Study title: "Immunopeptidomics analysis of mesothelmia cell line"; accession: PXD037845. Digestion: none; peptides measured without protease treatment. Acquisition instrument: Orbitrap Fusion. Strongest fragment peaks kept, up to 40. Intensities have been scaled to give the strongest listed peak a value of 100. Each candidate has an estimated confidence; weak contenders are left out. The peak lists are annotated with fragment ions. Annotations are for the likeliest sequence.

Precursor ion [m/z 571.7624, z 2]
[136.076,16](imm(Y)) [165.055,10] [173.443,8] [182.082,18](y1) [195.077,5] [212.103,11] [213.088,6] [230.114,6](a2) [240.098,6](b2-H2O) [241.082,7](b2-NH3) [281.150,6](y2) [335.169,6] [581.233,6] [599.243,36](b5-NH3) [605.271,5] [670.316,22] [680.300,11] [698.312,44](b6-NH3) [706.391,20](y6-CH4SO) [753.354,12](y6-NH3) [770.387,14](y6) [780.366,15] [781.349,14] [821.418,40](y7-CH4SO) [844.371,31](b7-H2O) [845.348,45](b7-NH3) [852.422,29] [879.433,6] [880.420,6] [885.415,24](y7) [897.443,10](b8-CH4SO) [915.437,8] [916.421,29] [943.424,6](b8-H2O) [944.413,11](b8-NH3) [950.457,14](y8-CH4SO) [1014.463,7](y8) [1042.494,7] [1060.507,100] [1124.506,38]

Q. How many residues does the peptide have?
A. A total of 9 residues.

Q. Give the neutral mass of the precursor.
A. M = (m/z − 1.00728) × 2 = 1141.510 Da.

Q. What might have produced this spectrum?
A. QEDSRVM[Oxidation]VY
Estimated probability: 99%
Other candidates: none

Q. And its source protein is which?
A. Gamma-secretase subunit APH-1A (APH1A, Q96BI3), residues 248 to 256.

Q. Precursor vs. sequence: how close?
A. m/z (calc) = 571.7610; error = +2.5 ppm.

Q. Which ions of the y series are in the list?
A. y1, y2, y6, y7 and y8.